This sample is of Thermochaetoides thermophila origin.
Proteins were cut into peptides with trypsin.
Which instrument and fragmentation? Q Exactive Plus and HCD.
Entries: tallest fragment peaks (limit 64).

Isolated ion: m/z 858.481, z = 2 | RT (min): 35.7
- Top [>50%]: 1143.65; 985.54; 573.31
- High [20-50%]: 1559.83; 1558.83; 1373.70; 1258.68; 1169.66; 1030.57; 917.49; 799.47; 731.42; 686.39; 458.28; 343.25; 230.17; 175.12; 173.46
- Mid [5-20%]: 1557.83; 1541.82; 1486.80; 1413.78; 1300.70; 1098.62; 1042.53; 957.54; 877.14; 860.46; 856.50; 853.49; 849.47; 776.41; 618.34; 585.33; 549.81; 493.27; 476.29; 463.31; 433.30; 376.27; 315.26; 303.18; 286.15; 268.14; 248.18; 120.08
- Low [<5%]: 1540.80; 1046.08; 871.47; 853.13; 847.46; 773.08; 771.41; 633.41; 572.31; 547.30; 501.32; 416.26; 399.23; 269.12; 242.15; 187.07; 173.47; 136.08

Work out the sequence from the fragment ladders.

For precursor m/z 858.481 and charge 2+: neutral mass 1714.947 Da.

y series (read from the C-terminus; start 19.018, water plus a proton):
y1 175.12: +156.10 = R
y2 303.18: +128.06 = Q
y3 416.26: +113.08 = L/I
y4 547.30: +131.04 = M
y5 618.34: +71.04 = A
y6 731.42: +113.08 = L/I
y7 860.46: +129.04 = E
y8 917.49: +57.03 = G
y9 1030.57: +113.08 = L/I
y10 1143.65: +113.08 = L/I
y11 1258.68: +115.03 = D
y12 1373.70: +115.02 = D
Going from the last y ion to the whole peptide (MH+): 342.25 = L/I with the terminal +229.16

b-ion series, N-terminus onward, starting at 1.007 (a proton):
b1 343.25: +342.24 = L/I with the terminal +229.16
b2 458.28: +115.03 = D
b3 573.31: +115.03 = D
b4 686.39: +113.08 = L/I
b5 799.47: +113.08 = L/I
b6 856.50: +57.03 = G
b7 985.54: +129.04 = E
b8 1098.62: +113.08 = L/I
b9 1169.66: +71.04 = A
b10 1300.70: +131.04 = M
b11 1413.78: +113.08 = L/I
MH+ minus water minus the last b ion: 284.16 = a gap consistent with Q + R

The matched peptide is [TMT6plex]-IDDILGEIAMIQR, calculated mass 1714.949 Da. The steps do not tell L from I, so the letters chosen there are not shown by the ladders.

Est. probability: 99%
Matched peaks: 175.12 is y(1), 187.07 is GE internal, 230.17 is intact tag, 242.15 is IQ internal, 286.15 is y(2)-17, 303.18 is y(2), 315.26 is a(1), 343.25 is b(1), 399.23 is y(3)-17, 416.26 is y(3), 458.28 is b(2), 547.30 is y(4), 573.31 is b(3), 618.34 is y(5), 686.39 is b(4), 731.42 is y(6), 799.47 is b(5), 849.47 is prec-18^2+, 856.50 is b(6), 860.46 is y(7), 917.49 is y(8), 957.54 is a(7), 985.54 is b(7), 1030.57 is y(9), 1098.62 is b(8), 1143.65 is y(10), 1169.66 is b(9), 1258.68 is y(11), 1300.70 is b(10), 1373.70 is y(12), 1413.78 is b(11)